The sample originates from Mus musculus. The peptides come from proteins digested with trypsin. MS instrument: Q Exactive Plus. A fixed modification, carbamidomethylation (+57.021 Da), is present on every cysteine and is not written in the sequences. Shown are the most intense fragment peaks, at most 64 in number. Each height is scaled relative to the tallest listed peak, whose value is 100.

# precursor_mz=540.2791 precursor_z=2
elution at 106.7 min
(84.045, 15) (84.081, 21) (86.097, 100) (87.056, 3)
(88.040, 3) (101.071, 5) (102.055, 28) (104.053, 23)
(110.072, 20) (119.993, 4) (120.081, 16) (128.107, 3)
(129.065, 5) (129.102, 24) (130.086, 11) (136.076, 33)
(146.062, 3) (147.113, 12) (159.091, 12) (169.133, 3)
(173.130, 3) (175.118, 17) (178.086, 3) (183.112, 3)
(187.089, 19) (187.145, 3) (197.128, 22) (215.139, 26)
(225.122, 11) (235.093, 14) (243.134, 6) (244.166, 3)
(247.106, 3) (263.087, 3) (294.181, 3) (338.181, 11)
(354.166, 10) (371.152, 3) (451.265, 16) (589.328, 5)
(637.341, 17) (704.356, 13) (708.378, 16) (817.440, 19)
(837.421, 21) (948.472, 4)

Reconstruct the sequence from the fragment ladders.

In neutral form, the 2+ precursor at m/z 540.2791 has a mass of 1078.544 Da.

The y ions, taken from the C-terminus, build up from water plus a proton (19.018):
y1 175.118: +156.100 = R
y2 338.181: +163.063 = Y
y3 451.265: +113.084 = L/I
y4 637.341: +186.076 = W
y5 708.378: +71.037 = A
y6 837.421: +129.043 = E
From the last y ion up to MH+: 242.13 = a gap that fits E + L/I, or K + N (order open)

The steps fix <242.13>EAWLYR, where a mass stands for residues that they leave open. Each L may be isoleucine.

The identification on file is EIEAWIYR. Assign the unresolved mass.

242.13: EI, 242.127 by calculation
The peptide's calculated mass is 1078.545 Da.

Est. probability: 0.99
Marked peaks: immonium L/I (86.10); immonium Y (136.08); a1 (102.06); a2 (215.14); y6 (837.42); y4 (637.34); y1 (175.12); y5 (708.38); y3 (451.27); immonium E-H2O (84.05); immonium W (159.09); b2-H2O (225.12); y2 (338.18); b3-H2O (354.17); b2 (243.13)